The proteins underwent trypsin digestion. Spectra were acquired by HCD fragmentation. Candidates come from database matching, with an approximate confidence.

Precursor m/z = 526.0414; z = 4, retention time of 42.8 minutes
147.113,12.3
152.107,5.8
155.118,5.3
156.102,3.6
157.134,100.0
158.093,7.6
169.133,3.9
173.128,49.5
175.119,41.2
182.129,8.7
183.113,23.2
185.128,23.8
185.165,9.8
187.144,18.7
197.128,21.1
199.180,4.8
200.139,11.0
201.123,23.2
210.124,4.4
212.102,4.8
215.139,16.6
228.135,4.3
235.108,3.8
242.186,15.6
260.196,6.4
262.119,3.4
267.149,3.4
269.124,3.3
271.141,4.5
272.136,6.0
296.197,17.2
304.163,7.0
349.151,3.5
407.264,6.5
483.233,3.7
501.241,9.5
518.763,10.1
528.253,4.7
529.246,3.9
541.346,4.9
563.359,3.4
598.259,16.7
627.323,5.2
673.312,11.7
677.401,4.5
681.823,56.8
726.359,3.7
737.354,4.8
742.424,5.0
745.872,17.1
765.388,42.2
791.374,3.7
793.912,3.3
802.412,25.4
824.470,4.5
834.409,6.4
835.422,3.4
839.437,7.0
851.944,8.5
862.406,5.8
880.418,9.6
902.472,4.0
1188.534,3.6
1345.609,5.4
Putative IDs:
#1 AILTVLKPNDRDSFNLER [confident, 99%]
Modifications: none
Mass error: +1.8 ppm
Share of listed intensity explained: 77%
Backbone bonds with an ion: 11 of 17
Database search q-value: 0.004
Residues whose order the peaks leave open: A1-I2, P8-D10, S13-L16
Peak annotations: 157.134 (a2), 681.823 (y11++), 173.128 (TV-CO internal), 765.388 (y6), 175.119 (y1), 802.412 (y13++), 185.128 (b2), 183.113 (TV-H2O internal), 201.123 (TV internal), 197.128 (LT-H2O internal), 187.144 (LT-CO internal), 745.872 (y12++), 598.259 (PNDRD internal), 215.139 (LT internal), 242.186 (LK internal), 673.312 (y11-NH3++), 200.139 (NL-CO internal), 518.763 (y8++), 880.418 (y7), 851.944 (y14++), 158.093 (y1-NH3), 304.163 (y2), 272.136 (DR internal), 862.406 (y7-H2O), 1345.609 (y11-NH3), 212.102 (PN internal), 737.354 (y12-NH3++), 228.135 (NL internal), 902.472 (y15++), 235.108 (SF internal), 483.233 (PNDR internal), 349.151 (SFN internal), 262.119 (FN internal)